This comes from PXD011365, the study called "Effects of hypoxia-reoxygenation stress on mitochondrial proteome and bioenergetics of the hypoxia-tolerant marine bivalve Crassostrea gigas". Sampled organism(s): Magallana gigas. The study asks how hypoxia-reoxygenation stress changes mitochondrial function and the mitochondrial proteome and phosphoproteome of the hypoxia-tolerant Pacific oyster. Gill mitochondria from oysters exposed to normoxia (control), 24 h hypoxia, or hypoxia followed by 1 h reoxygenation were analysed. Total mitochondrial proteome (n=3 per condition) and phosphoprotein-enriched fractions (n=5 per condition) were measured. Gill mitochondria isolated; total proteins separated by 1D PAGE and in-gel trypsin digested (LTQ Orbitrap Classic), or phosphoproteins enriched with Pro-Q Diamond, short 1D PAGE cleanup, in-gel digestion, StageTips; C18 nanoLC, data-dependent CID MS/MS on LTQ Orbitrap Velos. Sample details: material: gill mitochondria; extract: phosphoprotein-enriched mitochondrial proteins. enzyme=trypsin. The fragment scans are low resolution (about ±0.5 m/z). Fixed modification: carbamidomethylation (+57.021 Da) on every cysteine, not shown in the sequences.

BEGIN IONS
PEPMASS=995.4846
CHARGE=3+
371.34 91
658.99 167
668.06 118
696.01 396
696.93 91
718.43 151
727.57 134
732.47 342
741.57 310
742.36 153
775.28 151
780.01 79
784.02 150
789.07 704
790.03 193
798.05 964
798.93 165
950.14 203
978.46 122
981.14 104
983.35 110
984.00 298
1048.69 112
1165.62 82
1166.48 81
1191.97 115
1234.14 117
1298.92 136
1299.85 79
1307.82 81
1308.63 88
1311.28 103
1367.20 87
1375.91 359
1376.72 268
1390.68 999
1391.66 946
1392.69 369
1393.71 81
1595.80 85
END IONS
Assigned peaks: 371.34 is y3, 1165.62 is y9, 1390.68 is y11, 696.01 is y11^2, 1311.28 is y22^2, 1375.91 is y23^2, 950.14 is y24^3, 668.06 is b12^2, 741.57 is b13^2, 798.05 is b14^2, 1234.14 is b21^2, 1307.82 is b22^2, 658.99 is b12-H2O^2, 732.47 is b13-H2O^2, 789.07 is b14-H2O^2, 780.01 is b20-NH3^3, 983.35 is b17-H2O^2 or b17-NH3^2, 1391.66 is y11 iso1
Top hit: HPEFEAGNVHTDFIPQYNEQLFPVR (confidence 90%)
Bond coverage: 9 of 24 | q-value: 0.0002